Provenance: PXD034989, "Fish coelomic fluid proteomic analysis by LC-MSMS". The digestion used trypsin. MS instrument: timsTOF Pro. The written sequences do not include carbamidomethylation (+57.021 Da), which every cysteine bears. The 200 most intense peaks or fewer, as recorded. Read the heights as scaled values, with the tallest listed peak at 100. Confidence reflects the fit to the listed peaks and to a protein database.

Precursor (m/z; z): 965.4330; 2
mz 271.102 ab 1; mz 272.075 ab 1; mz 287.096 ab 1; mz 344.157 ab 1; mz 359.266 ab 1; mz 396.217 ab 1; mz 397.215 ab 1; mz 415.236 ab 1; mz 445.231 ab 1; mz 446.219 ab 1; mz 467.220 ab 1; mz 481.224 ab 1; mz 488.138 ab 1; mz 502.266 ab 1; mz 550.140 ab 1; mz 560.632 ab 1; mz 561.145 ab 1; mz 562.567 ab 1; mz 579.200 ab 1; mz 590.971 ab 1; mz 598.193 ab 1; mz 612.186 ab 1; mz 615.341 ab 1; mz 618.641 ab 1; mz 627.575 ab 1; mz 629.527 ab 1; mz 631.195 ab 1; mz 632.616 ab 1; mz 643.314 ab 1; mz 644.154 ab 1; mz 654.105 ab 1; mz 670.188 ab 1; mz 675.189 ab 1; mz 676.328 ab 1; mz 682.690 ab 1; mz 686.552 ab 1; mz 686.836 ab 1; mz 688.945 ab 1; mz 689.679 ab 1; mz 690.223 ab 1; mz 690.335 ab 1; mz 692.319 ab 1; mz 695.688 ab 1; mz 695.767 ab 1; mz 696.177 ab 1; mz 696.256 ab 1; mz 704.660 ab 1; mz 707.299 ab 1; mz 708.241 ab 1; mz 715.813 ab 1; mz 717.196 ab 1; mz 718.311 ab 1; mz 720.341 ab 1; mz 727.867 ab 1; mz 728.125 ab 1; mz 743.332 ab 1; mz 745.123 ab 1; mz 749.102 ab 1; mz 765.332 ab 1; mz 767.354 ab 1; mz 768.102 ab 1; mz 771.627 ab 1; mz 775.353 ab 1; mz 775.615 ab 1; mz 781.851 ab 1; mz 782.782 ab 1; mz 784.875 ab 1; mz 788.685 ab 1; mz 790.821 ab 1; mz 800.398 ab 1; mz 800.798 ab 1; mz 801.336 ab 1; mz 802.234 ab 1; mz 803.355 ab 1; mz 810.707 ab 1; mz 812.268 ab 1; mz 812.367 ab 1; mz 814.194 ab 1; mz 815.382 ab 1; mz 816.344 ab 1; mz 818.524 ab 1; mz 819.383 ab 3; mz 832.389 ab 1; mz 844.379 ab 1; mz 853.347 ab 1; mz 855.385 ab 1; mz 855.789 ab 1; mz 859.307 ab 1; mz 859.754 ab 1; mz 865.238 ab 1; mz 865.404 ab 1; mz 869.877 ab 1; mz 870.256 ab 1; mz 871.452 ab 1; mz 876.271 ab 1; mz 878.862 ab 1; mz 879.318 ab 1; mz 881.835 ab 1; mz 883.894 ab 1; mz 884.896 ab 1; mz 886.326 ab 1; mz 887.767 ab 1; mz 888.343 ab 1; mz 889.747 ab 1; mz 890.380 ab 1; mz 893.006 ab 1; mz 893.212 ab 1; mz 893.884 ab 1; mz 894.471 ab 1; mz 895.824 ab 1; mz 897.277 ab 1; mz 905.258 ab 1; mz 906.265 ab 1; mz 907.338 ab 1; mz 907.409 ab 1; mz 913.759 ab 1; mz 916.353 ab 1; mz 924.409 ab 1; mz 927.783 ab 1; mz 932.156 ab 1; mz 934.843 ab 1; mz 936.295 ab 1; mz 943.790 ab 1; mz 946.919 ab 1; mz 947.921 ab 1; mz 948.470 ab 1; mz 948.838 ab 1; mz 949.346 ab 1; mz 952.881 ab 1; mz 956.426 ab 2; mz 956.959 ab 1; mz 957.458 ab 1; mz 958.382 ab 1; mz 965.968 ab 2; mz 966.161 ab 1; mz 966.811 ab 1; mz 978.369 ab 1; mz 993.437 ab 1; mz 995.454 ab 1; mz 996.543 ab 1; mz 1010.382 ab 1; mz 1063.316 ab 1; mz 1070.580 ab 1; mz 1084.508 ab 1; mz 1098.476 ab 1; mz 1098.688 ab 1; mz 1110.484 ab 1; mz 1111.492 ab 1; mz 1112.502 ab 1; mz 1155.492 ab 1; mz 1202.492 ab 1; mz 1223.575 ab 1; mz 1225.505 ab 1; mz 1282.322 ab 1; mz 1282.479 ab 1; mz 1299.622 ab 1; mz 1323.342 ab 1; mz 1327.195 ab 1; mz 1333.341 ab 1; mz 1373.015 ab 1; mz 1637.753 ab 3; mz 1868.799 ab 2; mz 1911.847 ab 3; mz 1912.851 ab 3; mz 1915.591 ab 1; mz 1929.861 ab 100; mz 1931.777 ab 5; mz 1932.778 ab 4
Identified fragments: 502.266 y5; 615.341 y6; 832.389 y8; 995.454 y9; 1110.484 y10; 1223.575 y11; 676.328 y12(2+); 1637.753 y15; 819.383 y15(2+); 883.894 y16(2+); 579.200 b5; 707.299 b6; 1098.476 b9; 1155.492 b10; 397.215 y4-H2O; 815.382 y8-NH3; 803.355 b7-NH3; 956.426 parent-H2O(2+); 1929.861 parent; 1111.492 y10 iso1; 1112.502 y10 iso2
Possible identities: {"YENGDKIDYGCLSGPNK": 0.90}
Modifications: only the fixed ones
Molecular formula: C82H124N22O30S
Theoretical neutral mass: 1928.8574 Da
Neutral mass: 1928.851 Da
Order not fixed by the main ion series: N3-D5, S13-K17